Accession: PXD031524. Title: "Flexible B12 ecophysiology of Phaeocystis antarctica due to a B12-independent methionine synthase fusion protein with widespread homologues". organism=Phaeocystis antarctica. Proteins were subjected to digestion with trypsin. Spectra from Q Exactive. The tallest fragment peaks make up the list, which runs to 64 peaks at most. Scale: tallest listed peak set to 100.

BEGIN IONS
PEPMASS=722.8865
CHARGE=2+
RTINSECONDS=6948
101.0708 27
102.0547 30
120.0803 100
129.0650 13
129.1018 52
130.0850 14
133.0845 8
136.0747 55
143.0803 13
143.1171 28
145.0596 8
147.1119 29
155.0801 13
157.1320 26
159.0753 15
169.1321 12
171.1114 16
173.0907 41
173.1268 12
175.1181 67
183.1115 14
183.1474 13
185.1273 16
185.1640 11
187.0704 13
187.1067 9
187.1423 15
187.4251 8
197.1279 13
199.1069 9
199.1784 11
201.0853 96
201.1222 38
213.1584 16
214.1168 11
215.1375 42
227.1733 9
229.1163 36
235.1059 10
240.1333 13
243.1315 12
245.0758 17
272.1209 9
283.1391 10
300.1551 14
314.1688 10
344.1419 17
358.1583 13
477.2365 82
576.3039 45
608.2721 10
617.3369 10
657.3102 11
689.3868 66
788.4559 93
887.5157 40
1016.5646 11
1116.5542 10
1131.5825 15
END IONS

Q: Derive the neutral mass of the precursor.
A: The m/z less the proton mass (1.00728), all multiplied by 2, is 1443.758 Da.

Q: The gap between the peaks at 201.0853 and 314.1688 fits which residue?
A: The residue mass of leucine or isoleucine (L/I) is 113.0841, which matches the gap of 113.0835.

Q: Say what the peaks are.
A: 102.0547: E immonium; 173.0907: a_2; 175.1181: y_1; 201.0853: b_2; 214.1168: int. VGG; 314.1688: b_3; 344.1419: int. DEV; 358.1583: int. EID; 477.2365: y_5; 576.3039: y_6; 657.3102: b_6; 689.3868: y_7; 788.4559: y_8; 887.5157: y_9; 1016.5646: y_10; 1131.5825: y_11

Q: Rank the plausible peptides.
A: AEIDEVVLVGGSTR, 0.99

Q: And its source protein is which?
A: Uncharacterized protein (PANT1444_LOCUS8548, A0A7S0EII7), residues 369 to 382.

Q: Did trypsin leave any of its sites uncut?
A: It has none.